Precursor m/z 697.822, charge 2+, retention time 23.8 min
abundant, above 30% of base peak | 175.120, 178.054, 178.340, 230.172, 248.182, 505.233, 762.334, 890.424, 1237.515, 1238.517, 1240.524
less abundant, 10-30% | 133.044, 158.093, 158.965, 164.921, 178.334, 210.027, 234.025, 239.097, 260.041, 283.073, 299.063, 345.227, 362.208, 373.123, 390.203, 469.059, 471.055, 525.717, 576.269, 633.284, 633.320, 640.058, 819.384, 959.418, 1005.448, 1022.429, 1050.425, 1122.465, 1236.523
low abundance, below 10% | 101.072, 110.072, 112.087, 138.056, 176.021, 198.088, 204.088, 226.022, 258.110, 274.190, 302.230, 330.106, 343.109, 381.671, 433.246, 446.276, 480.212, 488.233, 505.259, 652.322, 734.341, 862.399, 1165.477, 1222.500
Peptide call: [+229.1629]-C[+57.0215]DAGEQC[+57.0215]AVR
Confidence in the match: high
PTMs: a TMT 6/10/11-plex tag on the N-terminus, carbamidomethylation on C1 and carbamidomethylation on C7
Cleavages seen: 9 of 9
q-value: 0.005
Measured neutral mass: 1393.629 Da
Termini: one end was not made by the enzyme
Residues whose order the peaks leave open: none
What each peak is:
101.072 → Q immonium
112.087 → R-NH3 immonium
133.044 → C(cam) immonium
158.093 → y1-NH3
175.120 → y1
230.172 → cleaved tag
258.110 → int AGE
274.190 → y2
345.227 → y3
362.208 → a1
390.203 → b1
488.233 → y4-NH3
505.233 → b2
505.259 → y4
576.269 → b3
633.284 → b4
633.320 → y5
734.341 → a5
762.334 → b5
819.384 → y7
890.424 → y8
1005.448 → y9
1022.429 → a7
1050.425 → b7

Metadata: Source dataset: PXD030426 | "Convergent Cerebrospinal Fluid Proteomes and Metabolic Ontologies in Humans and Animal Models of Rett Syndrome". The study covers Homo sapiens and Rattus norvegicus. Digestion: trypsin. Fragmentation was carried out by HCD, with Orbitrap Fusion Lumos as the instrument.